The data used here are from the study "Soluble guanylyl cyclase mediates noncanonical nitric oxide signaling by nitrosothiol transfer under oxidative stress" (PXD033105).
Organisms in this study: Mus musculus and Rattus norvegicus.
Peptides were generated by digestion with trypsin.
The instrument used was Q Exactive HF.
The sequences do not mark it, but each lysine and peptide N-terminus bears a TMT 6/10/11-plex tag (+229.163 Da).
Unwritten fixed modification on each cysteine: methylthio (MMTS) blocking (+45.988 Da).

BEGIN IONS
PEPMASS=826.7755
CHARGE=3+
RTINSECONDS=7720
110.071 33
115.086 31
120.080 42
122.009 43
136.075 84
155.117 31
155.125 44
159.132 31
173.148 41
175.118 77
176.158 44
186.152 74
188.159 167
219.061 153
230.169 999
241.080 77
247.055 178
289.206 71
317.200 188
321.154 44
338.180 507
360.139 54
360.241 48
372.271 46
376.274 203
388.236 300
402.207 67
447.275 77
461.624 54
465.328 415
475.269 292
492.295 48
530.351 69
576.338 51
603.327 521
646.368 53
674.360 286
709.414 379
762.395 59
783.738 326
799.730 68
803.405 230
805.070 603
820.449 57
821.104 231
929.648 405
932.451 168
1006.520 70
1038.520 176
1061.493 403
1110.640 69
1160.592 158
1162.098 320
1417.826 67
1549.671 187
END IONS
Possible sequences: {"SASQAEEEPCLEPVKK": "confident, 99%"}
Modified residues: only the fixed ones
Molecular formula: C98[13C]12H183N22[15N]3O34S2
Monoisotopic mass: 2477.3114 Da
Error: -2.7 ppm
Bond coverage: 10 of 15
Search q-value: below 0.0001
Measured neutral mass: 2477.305 Da
Order not fixed by the main ion series: P9-E12, P13-K15
Assigned peaks:
376.274  y1
929.648  y4
465.328  y4 2+
1417.826  y8
709.414  y8 2+
317.200  b1
388.236  b2
475.269  b3
603.327  b4
674.360  b5
803.405  b6
932.451  b7
1061.493  b8
1549.671  b12
289.206  a1
360.241  a2
447.275  a3
646.368  a5
821.104  p-NH3 3+
219.061  internal PC-CO
247.055  internal PC
360.139  internal PCL
230.169  tag ion